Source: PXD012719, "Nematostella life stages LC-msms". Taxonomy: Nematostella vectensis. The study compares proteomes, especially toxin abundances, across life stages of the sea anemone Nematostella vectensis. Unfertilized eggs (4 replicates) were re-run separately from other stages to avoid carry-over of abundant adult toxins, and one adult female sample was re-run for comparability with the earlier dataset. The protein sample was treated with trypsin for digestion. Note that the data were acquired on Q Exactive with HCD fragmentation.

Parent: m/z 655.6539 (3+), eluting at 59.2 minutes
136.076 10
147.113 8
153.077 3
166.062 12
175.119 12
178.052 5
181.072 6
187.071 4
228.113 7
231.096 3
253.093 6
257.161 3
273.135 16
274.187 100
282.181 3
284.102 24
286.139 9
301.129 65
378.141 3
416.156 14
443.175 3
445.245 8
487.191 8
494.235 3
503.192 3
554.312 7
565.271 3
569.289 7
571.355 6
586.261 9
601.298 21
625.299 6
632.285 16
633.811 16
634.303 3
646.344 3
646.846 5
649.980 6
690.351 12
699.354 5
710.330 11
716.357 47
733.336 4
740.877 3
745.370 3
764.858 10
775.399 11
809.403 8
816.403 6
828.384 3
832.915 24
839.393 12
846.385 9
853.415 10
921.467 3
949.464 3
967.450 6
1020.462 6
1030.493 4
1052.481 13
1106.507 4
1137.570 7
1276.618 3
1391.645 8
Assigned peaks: 175.119: y1 | 274.187: y2 | 716.357: y6 | 853.415: y7 | 967.450: y8 | 1137.570: y10 | 569.289: y10++ | 633.811: y11++ | 690.351: y12++ | 775.399: y14++ | 832.915: y15++ | 301.129: b2 | 416.156: b3 | 487.191: b4 | 586.261: b5 | 699.354: b6 | 828.384: b7 | 625.299: b11++ | 846.385: b15++ | 257.161: y2-NH3 | 601.298: y5-H2O | 949.464: y8-H2O | 273.135: a2 | 649.980: precursor-NH3+++ | 187.071: internal-DA | 231.096: internal-TE | 253.093: internal-HD | 286.139: internal-DAV | 443.175: internal-PTED | 136.076: immonium Y
Best hit: YHDAVIEGLNHPTEDVR 99%
Modified residues: none; Molecular formula: C85H129N25O29; Monoisotopic mass: 1963.9388 Da; Error: +0.5 ppm; Bond coverage: 11 of 16; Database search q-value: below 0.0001; From protein: 26S proteasome non-ATPase regulatory subunit 5 (NEMVEDRAFT_v1g246485, A7SP09); Protein positions: 85-101; Organism: Nematostella vectensis; Residues the ladder does not order: Y1-H2, G8-L9, P12-D15